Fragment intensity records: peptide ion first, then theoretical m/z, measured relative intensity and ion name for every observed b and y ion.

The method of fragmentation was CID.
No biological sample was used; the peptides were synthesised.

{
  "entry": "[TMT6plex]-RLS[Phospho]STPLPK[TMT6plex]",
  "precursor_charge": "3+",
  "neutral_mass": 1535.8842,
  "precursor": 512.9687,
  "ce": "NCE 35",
  "mz_values": [193.639, 237.168, 250.181, 293.710, 333.681, 342.236, 376.276, 377.197, 386.271, 427.720, 473.328, 476.247, 499.355, 519.775, 532.789, 581.315, 586.413, 666.354, 683.465, 784.513, 854.433, 871.545],
  "intensity_values": [2, 4, 1, 4, 14, 13, 11, 3, 2, 32, 67, 12, 4, 1, 33, 1, 4, 1, 100, 4, 4, 3],
  "ion": ["b1++", "y2++", "b2++", "y3++", "b3++", "y4++", "y1", "b4++", "b1", "b5++", "y2", "b6++", "b2", "y7++", "b7++", "b8++", "y3", "b3", "y4", "y5", "b5", "y6"]
}

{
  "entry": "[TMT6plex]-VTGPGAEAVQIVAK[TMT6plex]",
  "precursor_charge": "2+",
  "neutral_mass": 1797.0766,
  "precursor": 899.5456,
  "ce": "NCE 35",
  "mz_values": [329.239, 376.276, 430.286, 447.313, 487.308, 546.381, 584.361, 641.382, 659.465, 684.906, 712.419, 787.524, 841.462, 886.592, 912.499, 957.629, 1011.567, 1086.672, 1139.626, 1157.709, 1214.731, 1252.710, 1311.783, 1351.778, 1368.805, 1422.815, 1469.853],
  "intensity_values": [43, 58, 42, 91, 44, 82, 7, 28, 50, 20, 45, 74, 78, 31, 53, 72, 68, 45, 61, 18, 12, 60, 67, 66, 63, 43, 100],
  "ion": ["b1", "y1", "b2", "y2", "b3", "y3", "b4", "b5", "y4", "y12++", "b6", "y5", "b7", "y6", "b8", "y7", "b9", "y8", "b10", "y9", "y10", "b11", "y11", "b12", "y12", "b13", "y13"]
}

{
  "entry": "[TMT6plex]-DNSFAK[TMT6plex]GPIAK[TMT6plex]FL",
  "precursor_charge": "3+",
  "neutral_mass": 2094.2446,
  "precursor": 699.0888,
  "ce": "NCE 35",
  "mz_values": [345.197, 459.240, 546.272, 561.321, 589.832, 636.428, 638.359, 666.444, 701.963, 707.465, 730.419, 764.378, 775.497, 819.013, 820.549, 876.035, 909.048, 917.602, 974.624, 982.582, 1121.635, 1178.657, 1331.881, 1388.794, 1402.919, 1459.831],
  "intensity_values": [28, 11, 19, 100, 83, 30, 20, 36, 6, 35, 30, 27, 24, 34, 12, 96, 2, 48, 73, 2, 9, 7, 3, 3, 2, 2],
  "ion": ["b1", "b2", "b3", "b6++", "b7++", "y3", "b8++", "y8++", "y9++", "y4", "b10++", "b5", "y10++", "y11++", "y5", "y12++", "b11++", "y6", "y7", "b12++", "b6", "b7", "y8", "b9", "y9", "b10"]
}